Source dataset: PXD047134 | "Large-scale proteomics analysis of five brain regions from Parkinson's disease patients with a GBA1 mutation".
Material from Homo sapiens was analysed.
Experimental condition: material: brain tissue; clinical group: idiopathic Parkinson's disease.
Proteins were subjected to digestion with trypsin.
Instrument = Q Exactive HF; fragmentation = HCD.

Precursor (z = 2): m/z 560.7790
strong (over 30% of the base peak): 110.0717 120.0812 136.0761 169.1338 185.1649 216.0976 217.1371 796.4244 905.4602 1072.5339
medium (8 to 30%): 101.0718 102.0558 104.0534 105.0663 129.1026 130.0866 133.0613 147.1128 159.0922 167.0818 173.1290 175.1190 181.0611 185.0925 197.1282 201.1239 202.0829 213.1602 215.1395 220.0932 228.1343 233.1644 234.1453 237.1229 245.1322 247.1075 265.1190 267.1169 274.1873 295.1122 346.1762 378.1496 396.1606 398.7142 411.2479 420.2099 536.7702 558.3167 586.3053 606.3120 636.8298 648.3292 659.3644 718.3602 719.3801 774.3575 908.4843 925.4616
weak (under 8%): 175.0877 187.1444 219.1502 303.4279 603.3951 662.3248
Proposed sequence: SQGEISVGESK
Reliability: probable
PTMs: none
Matched intensity: 15%
Cleavages seen: 5 of 10
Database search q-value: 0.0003
Protein match: Neural cell adhesion molecule 1 (NCAM1, P13591)
Position in protein: 27-37
Measured neutral mass: 1119.543 Da
Specificity: one end was not made by the enzyme
Order not shown by the fragments: S1-Q2, G3-I5, S6-V7, G8-E9
Annotated peaks: 101.0718 = imm. Q; 102.0558 = imm. E; 129.1026 = y1-H2O; 130.0866 = y1-NH3; 147.1128 = y1; 216.0976 = b2; 234.1453 = y2; 420.2099 = y4; 606.3120 = y6; 905.4602 = y9